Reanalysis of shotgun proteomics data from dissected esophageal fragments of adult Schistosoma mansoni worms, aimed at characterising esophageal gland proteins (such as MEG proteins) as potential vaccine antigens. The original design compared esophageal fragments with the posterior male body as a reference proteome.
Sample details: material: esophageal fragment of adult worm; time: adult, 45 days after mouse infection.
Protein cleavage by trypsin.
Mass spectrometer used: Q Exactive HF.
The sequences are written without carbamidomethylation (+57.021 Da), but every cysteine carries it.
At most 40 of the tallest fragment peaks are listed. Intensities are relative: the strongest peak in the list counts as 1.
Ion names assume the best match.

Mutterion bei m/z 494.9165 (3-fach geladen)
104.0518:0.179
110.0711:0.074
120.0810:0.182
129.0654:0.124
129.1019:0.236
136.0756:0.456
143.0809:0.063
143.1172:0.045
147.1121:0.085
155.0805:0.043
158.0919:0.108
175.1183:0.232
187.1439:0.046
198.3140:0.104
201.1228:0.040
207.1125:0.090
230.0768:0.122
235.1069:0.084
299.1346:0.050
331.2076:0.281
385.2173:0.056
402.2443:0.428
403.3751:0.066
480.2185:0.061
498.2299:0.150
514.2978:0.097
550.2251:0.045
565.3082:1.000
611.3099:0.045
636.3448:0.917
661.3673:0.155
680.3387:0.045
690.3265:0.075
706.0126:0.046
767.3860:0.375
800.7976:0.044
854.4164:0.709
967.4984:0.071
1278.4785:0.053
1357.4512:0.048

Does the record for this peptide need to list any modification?
Nope.

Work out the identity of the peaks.
175.1183 -> y1 | 331.2076 -> y3 | 402.2443 -> y4 | 565.3082 -> y5 | 636.3448 -> y6 | 767.3860 -> y7 | 854.4164 -> y8 | 967.4984 -> y9 | 129.0654 -> b2 | 158.0919 -> y1-NH3 | 385.2173 -> y4-NH3 | 498.2299 -> b7-H2O | 611.3099 -> b8-H2O | 201.1228 -> internal LS | 207.1125 -> internal AY-CO | 235.1069 -> internal AY | 104.0518 -> Imm-M | 136.0756 -> Imm-Y

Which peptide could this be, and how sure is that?
AGAGSATLSMAYAGVR, probability 99%

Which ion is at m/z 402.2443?
m/z 402.2443 corresponds to y4, i.e. the last 4 residues (AGVR), charge 1+.

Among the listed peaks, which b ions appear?
b2.